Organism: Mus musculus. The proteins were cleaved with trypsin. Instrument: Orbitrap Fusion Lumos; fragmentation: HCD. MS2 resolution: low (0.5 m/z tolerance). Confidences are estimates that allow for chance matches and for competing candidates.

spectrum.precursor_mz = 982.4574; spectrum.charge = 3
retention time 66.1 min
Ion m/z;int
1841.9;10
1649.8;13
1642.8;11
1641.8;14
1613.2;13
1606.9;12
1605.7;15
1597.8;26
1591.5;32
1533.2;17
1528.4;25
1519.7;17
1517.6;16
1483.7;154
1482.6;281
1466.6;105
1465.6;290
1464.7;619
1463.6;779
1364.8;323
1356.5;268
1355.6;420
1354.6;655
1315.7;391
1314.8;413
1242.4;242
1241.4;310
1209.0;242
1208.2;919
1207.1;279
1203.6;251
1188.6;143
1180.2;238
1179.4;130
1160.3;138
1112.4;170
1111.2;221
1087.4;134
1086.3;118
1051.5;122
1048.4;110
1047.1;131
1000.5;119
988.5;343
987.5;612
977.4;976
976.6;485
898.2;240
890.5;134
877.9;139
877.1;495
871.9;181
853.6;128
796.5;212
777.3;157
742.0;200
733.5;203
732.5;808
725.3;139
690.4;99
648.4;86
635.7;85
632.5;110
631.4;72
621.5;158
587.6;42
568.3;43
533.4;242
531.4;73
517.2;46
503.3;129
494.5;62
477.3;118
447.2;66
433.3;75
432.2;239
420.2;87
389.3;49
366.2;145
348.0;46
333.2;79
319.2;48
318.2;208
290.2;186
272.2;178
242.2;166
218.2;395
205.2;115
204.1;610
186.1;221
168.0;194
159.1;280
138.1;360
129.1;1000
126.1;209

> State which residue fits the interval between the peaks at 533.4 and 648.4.
Here the gap is 115.0, a match for aspartate (D) with its residue mass of 115.0.

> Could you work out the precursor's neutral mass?
Multiplying (m/z − 1.00728) by 3 gives a neutral mass of 2944.350 Da.

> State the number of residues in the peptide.
Peptide length = 25 residues.

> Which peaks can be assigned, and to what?
- y1-H2O, 129.1
- Imm-W, 159.1
- y2, 218.2
- b2, 318.2
- y3, 333.2
- y4, 420.2
- b3, 432.2
- b3 iso1, 433.3
- y9++, 494.5
- a4, 503.3
- y5, 533.4
- b10++, 621.5
- y6-NH3, 631.4
- y6, 648.4
- b6, 725.3
- y13++, 732.5
- b12++, 742.0
- y14++, 796.5
- b14++ or b22+++, 871.9
- y23+++, 877.1
- y8, 890.5
- precursor-H2O+++, 976.6
- y9, 987.5
- y9 iso1, 988.5
- y19++, 1111.2
- b9, 1112.4
- y20++, 1179.4
- y11, 1203.6
- b20++, 1207.1
- y21++, 1208.2
- b10, 1241.4
- b10 iso1, 1242.4
- y23++, 1314.8
- b11, 1354.6
- b11 iso1, 1355.6
- b23++, 1364.8
- y13, 1463.6
- y13 iso1, 1464.7
- b12, 1482.6
- b12 iso1, 1483.7

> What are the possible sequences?
WMNVGHEEEELKPYSEPELDLSDAK - 98%

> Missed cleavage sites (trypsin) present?
Zero.

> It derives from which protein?
Serine/threonine-protein kinase MARK1 (Mark1, Q8VHJ5), residues 310 to 334.

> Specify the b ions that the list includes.
b2, b3, b6, b9, b10, b11, b12, b20 and b23.

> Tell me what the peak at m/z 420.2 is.
m/z 420.2 = y4; the last 4 residues (SDAK), charge 1+.